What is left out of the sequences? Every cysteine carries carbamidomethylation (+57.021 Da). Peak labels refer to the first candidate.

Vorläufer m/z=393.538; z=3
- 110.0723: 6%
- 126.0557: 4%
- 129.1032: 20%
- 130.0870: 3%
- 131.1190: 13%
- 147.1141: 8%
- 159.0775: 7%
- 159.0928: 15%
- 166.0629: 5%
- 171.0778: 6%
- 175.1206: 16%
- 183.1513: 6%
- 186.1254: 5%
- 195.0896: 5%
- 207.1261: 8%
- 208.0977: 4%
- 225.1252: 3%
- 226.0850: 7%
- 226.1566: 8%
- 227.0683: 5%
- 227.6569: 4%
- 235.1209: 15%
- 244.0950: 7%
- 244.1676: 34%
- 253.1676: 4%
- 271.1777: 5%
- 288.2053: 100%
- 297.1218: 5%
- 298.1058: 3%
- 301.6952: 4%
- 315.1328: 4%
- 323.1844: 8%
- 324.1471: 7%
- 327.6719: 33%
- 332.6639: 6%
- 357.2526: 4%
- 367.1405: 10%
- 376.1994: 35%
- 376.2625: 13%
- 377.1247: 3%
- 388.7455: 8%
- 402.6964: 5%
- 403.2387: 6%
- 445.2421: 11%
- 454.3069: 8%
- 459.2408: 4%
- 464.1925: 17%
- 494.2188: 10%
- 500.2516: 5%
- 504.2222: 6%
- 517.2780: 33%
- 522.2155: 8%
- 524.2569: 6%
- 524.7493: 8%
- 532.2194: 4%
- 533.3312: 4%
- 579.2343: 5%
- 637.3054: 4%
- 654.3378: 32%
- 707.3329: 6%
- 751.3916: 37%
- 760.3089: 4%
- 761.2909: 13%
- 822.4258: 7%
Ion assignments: 288.21 y2, 751.39 y6, 376.20 y6++, 327.67 y5++, 517.28 y4, 654.34 y5, 464.19 int. PHND, 175.12 y1, 235.12 int. PH, 367.14 int. HND, 524.75 y9-NH3++, 207.13 int. PH-CO, 822.43 y7, 244.10 int. QD, 524.26 y9-H2O++, 110.07 immonium H, 271.18 y2-NH3, 500.25 y4-NH3, 637.31 y5-NH3, 315.13 int. QDA, 225.13 b2-NH3
Putative IDs:
1. LQDAPHNDLR (prob. 99%)
Formula: C49H79N17O17; Neutral mass: 1177.592 Da

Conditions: The enzyme used for digestion was trypsin. Which instrument and fragmentation? Orbitrap Fusion Lumos and HCD.